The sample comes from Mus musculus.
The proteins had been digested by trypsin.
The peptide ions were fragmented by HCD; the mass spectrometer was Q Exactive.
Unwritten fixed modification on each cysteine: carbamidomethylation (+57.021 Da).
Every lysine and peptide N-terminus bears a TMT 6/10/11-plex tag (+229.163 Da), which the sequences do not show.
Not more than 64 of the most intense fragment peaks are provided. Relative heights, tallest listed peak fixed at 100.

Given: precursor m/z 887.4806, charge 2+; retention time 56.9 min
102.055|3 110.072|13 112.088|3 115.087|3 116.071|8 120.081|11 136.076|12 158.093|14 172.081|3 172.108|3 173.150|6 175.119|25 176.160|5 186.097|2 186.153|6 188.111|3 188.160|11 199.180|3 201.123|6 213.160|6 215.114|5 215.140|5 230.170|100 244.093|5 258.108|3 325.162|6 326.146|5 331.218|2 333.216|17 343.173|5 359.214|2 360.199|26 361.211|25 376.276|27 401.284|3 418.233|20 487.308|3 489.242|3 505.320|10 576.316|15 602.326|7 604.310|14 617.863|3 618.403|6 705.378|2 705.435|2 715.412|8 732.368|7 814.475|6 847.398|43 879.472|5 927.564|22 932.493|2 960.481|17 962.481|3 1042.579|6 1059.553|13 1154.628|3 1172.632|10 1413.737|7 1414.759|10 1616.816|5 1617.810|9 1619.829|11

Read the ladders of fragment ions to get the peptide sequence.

A neutral mass of 1772.947 Da follows from the precursor at m/z 887.4806 with charge 2+.

y ions, from the C-terminus, starting at water plus a proton (19.018):
y1 175.119: +156.101 = R
y3 360.199: +185.080 = a mass that would fit A + N, or G + Q
y4 489.242: +129.043 = E
y5 602.326: +113.084 = L/I
y6 715.412: +113.086 = L/I
y7 814.475: +99.063 = V
y8 927.564: +113.089 = L/I
y? 1413.737: +486.173 = unidentified residues
Whole peptide (MH+) minus the last y ion: 360.22 = M with the terminal +229.16

b ladder from the N-terminus, baseline proton = 1.007:
b1 361.211: +360.204 = M with the terminal +229.16
b2 418.233: +57.022 = G
b3 604.310: +186.077 = W
b4 732.368: +128.058 = Q
b5 847.398: +115.030 = D
b6 960.481: +113.083 = L/I
b7 1059.553: +99.072 = V
b8 1172.632: +113.079 = L/I
b10 1414.759: +242.127 = a mass that would fit E + L/I
The gap from the last b ion to the whole peptide (MH+, less water) is 341.18, which corresponds to unidentified residues

Combined: MGWQDLVLLE[185.080]R. These steps give only the mass of each gap. Leu and Ile weigh the same, so both are written L.

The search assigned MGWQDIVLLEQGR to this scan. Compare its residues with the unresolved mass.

185.080 Da is QG, whose residues add up to 185.080.
The peptide's calculated mass is 1772.945 Da.

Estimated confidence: confident, 99%
Explained peaks: {"immonium E": 102.055, "immonium R-NH3": 112.088, "y1-NH3": 158.093, "y1": 175.119, "int(IV)": 213.160, "y2-NH3": 215.114, "cleaved tag": 230.170, "int(QD)": 244.093, "int(EQ)": 258.108, "a1": 333.216, "y3-NH3": 343.173, "y3": 360.199, "b1": 361.211, "b2": 418.233, "y4": 489.242, "a3": 576.316, "y5": 602.326, "b3": 604.310, "y6": 715.412, "b4": 732.368, "y7": 814.475, "b5": 847.398, "y8": 927.564, "a6": 932.493, "b6": 960.481, "b7": 1059.553, "b8-H2O": 1154.628, "b8": 1172.632, "y12": 1413.737, "b10": 1414.759}